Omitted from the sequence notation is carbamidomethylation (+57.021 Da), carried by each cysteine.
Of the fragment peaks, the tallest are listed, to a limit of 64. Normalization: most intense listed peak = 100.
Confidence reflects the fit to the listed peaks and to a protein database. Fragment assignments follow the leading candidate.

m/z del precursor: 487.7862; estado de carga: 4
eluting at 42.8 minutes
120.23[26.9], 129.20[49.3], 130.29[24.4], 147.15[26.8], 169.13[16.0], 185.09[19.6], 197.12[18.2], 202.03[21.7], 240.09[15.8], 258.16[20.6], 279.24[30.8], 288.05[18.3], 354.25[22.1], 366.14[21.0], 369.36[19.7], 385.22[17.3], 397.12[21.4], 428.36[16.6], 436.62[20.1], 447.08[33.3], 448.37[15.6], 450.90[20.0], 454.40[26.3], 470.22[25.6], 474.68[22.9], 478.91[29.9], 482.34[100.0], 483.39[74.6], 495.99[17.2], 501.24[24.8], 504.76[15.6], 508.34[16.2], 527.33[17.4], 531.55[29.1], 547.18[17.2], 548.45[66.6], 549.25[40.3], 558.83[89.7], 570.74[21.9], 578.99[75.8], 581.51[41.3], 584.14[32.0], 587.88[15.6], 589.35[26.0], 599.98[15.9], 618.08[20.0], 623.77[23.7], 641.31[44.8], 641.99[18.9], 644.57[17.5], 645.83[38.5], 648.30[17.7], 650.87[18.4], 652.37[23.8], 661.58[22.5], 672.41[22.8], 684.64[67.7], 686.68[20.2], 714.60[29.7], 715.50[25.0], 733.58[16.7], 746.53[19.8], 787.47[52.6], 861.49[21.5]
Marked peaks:
y1 +K	147.15
y9^2+	548.45
y10^2+ +A	584.14
y11^2+ +N	641.31
y12^2+ +S	684.64
b3 +RVI	369.36
b4 +L	482.34
b5 +V	581.51
b15^3+	558.83
y2-NH3	258.16
a1 or y1-H2O	129.20
Plausible peptides:
- RVILVSNAPRPWQGVQK (very high)
Theoretical neutral mass: 1947.1166 Da; Error: -0.5 ppm; Intensity explained: 30%; Backbone bonds with an ion: 8 of 16; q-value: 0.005; Order not shown by the fragments: R1-I3, P9-V15

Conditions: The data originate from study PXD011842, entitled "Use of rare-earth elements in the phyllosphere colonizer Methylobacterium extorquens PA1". Origin (species): Methylorubrum extorquens PA1. Sample conditions: strain: PA1; material: bacterial cells. For digestion, trypsin was used. Spectra were acquired by HCD fragmentation; the instrument was Orbitrap Fusion. Fragment tolerance: 0.5 m/z.